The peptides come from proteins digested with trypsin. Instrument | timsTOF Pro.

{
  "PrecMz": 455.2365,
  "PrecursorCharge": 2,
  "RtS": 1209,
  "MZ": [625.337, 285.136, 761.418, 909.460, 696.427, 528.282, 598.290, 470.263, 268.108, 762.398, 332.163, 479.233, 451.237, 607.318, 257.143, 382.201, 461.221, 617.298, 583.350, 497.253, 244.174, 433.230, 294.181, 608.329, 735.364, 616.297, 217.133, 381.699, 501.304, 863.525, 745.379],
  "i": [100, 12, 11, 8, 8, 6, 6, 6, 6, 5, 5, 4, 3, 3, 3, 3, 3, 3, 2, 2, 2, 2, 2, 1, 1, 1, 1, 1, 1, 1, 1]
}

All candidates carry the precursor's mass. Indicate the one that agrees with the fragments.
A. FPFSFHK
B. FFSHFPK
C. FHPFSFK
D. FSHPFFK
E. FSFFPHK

C = FHPFSFK.

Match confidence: highly likely
Fragment annotation: a2+ at 257.14, b2+ at 285.14, y2+ at 294.18, int(PFS) at 332.16, y6++ at 381.70, int(PFSF) at 479.23, y4+ at 528.28, y5-H2O+ at 607.32, b5+ at 616.30, y5+ at 625.34, y6-NH3+ at 745.38, y6+ at 762.40, p+ at 909.46